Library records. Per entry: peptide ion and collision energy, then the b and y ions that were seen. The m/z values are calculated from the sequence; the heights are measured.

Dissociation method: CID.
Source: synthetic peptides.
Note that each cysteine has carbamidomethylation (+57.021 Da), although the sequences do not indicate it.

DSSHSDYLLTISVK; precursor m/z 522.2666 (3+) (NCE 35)
274.176;0.05 "y5²⁺" / 330.718;0.27 "y6²⁺" / 333.213;0.11 "y3"
387.260;0.11 "y7²⁺" / 396.643;0.11 "b7²⁺" / 446.297;0.27 "y4"
453.185;1.00 "b8²⁺" / 468.792;0.03 "y8²⁺" / 509.727;0.54 "b9²⁺"
514.189;0.11 "b5" / 547.345;0.92 "y5" / 560.251;0.11 "b10²⁺"
629.216;0.05 "b6" / 660.429;0.84 "y6" / 681.867;0.08 "y12²⁺"
725.383;0.08 "y13²⁺" / 773.513;0.05 "y7" / 792.279;0.30 "b7"
905.364;0.35 "b8" / 1018.448;0.03 "b9"

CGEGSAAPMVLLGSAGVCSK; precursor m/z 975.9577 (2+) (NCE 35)
347.102;0.04 "b3" / 394.175;0.07 "y3" / 404.123;0.04 "b4"
493.244;0.04 "y4" / 545.800;0.02 "y11²⁺" / 550.265;0.18 "y5"
562.193;0.04 "b6" / 621.302;0.16 "y6" / 633.230;0.11 "b7"
695.365;0.04 "y14²⁺" / 708.334;0.16 "y7" / 730.282;0.04 "b8"
765.356;1.00 "y8" / 774.400;0.02 "y16²⁺" / 802.910;0.09 "y17²⁺"
861.323;0.11 "b9" / 867.432;0.07 "y18²⁺" / 878.440;0.42 "y9"
895.942;0.09 "y19²⁺" / 960.391;0.27 "b10" / 991.524;0.40 "y10"
1073.475;0.18 "b11" / 1090.593;0.04 "y11" / 1186.559;0.36 "b12"
1243.581;0.11 "b13" / 1318.686;0.02 "y13" / 1330.613;0.16 "b14"
1401.650;0.07 "b15" / 1460.760;0.04 "y15" / 1557.740;0.11 "b17"
1804.803;0.04 "b19"

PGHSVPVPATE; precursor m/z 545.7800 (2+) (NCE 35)
249.108;0.13 "y2" / 292.140;0.08 "b3" / 379.172;0.02 "b4"
386.211;0.02 "b8²⁺" / 417.198;1.00 "y4" / 421.730;0.06 "b9²⁺"
472.253;0.19 "b10²⁺" / 478.241;0.34 "b5" / 497.254;0.03 "y10²⁺"
516.266;0.04 "y5" / 575.294;0.02 "b6" / 613.319;0.40 "y6"
674.362;0.86 "b7" / 712.388;0.03 "y7" / 771.415;0.02 "b8"
799.420;0.01 "y8" / 842.452;0.16 "b9" / 943.500;0.06 "b10"

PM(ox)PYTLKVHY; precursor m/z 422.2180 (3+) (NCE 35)
182.081;0.33 "y1" / 245.095;0.48 "b2" / 273.655;0.02 "y4²⁺"
319.140;0.08 "y2" / 330.197;0.08 "y5²⁺" / 342.148;0.02 "b3"
380.721;0.05 "y6²⁺" / 462.253;0.05 "y7²⁺" / 473.757;0.03 "b8²⁺"
505.212;0.06 "b4" / 510.779;1.00 "y8²⁺" / 542.286;0.48 "b9²⁺"
546.303;0.17 "y4" / 584.297;0.14 "y9²⁺" / 606.259;0.08 "b5"
659.388;0.08 "y5" / 719.343;0.03 "b6" / 760.435;0.08 "y6"

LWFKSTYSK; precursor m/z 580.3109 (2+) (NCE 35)
234.145;0.03 "y2" / 300.171;0.32 "b2" / 397.208;0.03 "y3"
430.729;0.07 "y7²⁺" / 447.239;0.05 "b3" / 498.256;0.04 "y4"
523.769;0.36 "y8²⁺" / 585.288;0.12 "y5" / 662.366;0.01 "b5"
713.383;0.24 "y6" / 763.414;0.01 "b6" / 860.451;1.00 "y7"
926.477;0.05 "b7" / 1013.509;0.05 "b8" / 1046.531;0.02 "y8"

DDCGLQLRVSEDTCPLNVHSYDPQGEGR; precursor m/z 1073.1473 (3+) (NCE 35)
448.113;0.01 "b4" / 504.723;0.01 "y9²⁺" / 529.258;0.02 "b9²⁺"
561.197;0.01 "b5" / 572.774;0.02 "b10²⁺" / 573.252;0.06 "y10²⁺"
643.316;0.95 "y6" / 679.808;0.03 "y12²⁺" / 689.256;0.02 "b6"
736.350;0.03 "y13²⁺" / 745.333;0.02 "b13²⁺" / 758.343;0.06 "y7"
784.876;0.11 "y14²⁺" / 802.340;0.04 "b7" / 825.348;0.02 "b14²⁺"
864.892;0.07 "y15²⁺" / 873.875;0.01 "b15²⁺" / 915.415;0.26 "y16²⁺"
921.406;0.15 "y8" / 930.417;0.06 "b16²⁺" / 958.441;0.08 "b8"
972.929;0.06 "y17²⁺" / 987.438;0.06 "b17²⁺" / 1008.438;0.27 "y9"
1036.972;0.12 "b18²⁺" / 1037.450;0.14 "y18²⁺" / 1057.510;0.07 "b9"
1105.502;0.14 "b19²⁺" / 1130.500;0.02 "y20²⁺" / 1144.542;0.04 "b10"
1145.497;0.26 "y10" / 1149.018;0.07 "b20²⁺" / 1208.551;0.04 "y21²⁺"
1230.550;0.12 "b21²⁺" / 1244.565;0.07 "y11" / 1265.093;0.04 "y22²⁺"
1273.584;0.06 "b11" / 1288.063;1.00 "b22²⁺" / 1336.589;0.02 "b23²⁺"
1358.608;0.04 "y12" / 1385.664;0.05 "y24²⁺" / 1388.611;0.21 "b12"
1400.619;0.02 "b24²⁺" / 1414.175;0.05 "y25²⁺" / 1471.692;0.07 "y13"
1489.659;0.06 "b13" / 1493.651;0.05 "b26²⁺" / 1568.745;0.05 "y14"
1649.689;0.16 "b14" / 1746.742;0.01 "b15" / 1859.826;0.02 "b16"
1973.869;0.01 "b17"

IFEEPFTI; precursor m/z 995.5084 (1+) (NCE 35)
380.218;0.02 "y3" / 390.202;0.02 "b3" / 477.271;1.00 "y4"
519.245;0.09 "b4" / 606.313;0.13 "y5" / 616.298;0.04 "b5"
735.356;0.13 "y6" / 763.366;0.21 "b6" / 864.414;0.60 "b7"
882.424;0.04 "y7"

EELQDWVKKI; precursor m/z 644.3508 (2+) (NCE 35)
259.092;0.15 "b2" / 260.197;0.41 "y2" / 337.223;0.01 "y5²⁺"
372.177;0.07 "b3" / 388.292;0.37 "y3" / 458.766;0.11 "y7²⁺"
487.360;0.17 "y4" / 500.235;0.05 "b4" / 515.308;1.00 "y8²⁺"
578.803;0.77 "b9²⁺" / 579.830;0.49 "y9²⁺" / 615.262;0.24 "b5"
673.440;0.75 "y5" / 788.466;0.42 "y6" / 801.341;0.10 "b6"
900.410;0.38 "b7" / 916.525;0.25 "y7" / 1028.505;0.08 "b8"
1029.609;0.21 "y8" / 1156.600;0.04 "b9"

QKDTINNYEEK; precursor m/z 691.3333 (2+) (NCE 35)
276.155;0.03 "y2" / 563.257;0.02 "y9²⁺" / 568.261;0.04 "y4"
586.320;0.02 "b5" / 618.281;0.02 "b10²⁺" / 627.304;0.04 "y10²⁺"
682.304;1.00 "y5" / 796.347;0.01 "y6" / 1010.479;0.01 "y8"
1106.511;0.01 "b9"

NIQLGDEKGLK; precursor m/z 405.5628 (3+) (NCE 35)
228.134;0.15 "b2" / 260.197;0.04 "y2" / 287.682;0.23 "y5²⁺"
345.195;0.02 "y6²⁺" / 356.193;0.03 "b3" / 373.706;0.07 "y7²⁺"
430.248;0.16 "y8²⁺" / 469.277;0.02 "b4" / 494.277;1.00 "y9²⁺"
550.819;0.07 "y10²⁺" / 641.325;0.03 "b6"

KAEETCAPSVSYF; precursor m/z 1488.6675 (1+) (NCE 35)
515.250;0.02 "y4" / 559.272;0.02 "b5" / 699.335;0.21 "y6"
719.303;0.09 "b6" / 770.372;0.07 "y7" / 790.340;0.70 "b7"
887.393;0.05 "b8" / 930.403;0.04 "y8" / 974.425;0.09 "b9"
1031.450;0.04 "y9" / 1073.493;1.00 "b10" / 1160.525;0.36 "b11"
1289.535;0.02 "y11" / 1323.589;0.68 "b12" / 1360.573;0.03 "y12"

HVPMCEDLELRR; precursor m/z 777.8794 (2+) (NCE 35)
237.135;0.06 "b2" / 444.304;0.05 "y3" / 659.816;1.00 "y10²⁺"
686.431;0.27 "y5" / 709.350;0.07 "y11²⁺" / 754.301;0.04 "b6"
801.458;0.05 "y6" / 869.328;0.19 "b7" / 1111.455;0.04 "b9"
1318.624;0.14 "y10" / 1380.640;0.08 "b11"